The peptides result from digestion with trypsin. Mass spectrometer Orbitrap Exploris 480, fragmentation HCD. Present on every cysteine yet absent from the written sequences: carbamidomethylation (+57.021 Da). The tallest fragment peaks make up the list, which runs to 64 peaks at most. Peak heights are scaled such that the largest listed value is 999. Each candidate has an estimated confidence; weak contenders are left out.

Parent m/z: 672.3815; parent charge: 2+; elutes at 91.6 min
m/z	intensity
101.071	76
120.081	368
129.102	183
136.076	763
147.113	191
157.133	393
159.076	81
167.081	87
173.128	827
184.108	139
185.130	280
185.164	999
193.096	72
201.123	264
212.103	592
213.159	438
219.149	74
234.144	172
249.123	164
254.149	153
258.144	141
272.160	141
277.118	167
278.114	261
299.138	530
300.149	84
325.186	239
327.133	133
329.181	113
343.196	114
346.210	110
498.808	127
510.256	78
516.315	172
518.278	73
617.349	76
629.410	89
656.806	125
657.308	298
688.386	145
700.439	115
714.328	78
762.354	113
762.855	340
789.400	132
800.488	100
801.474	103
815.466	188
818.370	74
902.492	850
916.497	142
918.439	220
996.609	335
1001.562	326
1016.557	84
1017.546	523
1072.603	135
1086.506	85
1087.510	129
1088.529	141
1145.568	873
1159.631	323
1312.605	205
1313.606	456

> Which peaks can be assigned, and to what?
147.113: y1 +K; 346.210: y4 +GAA; 516.315: y6 +GL; 629.410: y7 +L; 700.439: y8 +A; 815.466: y9 +D; 902.492: y10 +S; 1001.562: y11 +V; 1072.603: y12 +A; 1159.631: y13 +S; 185.130: b2 +AL; 272.160: b3 +S; 343.196: b4 +A; 129.102: y1-H2O; 201.123: y2-NH3; 329.181: y4-NH3; 254.149: b3-H2O; 325.186: b4-H2O; 157.133: a2

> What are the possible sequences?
{"ALSAVSDALGLGAAK": "high, 98%"}
Probably mixed in: TVGGLEDLDDAIK (2+), giving 258.144: b3; 789.400: y7; 918.439: y8; 1145.568: y11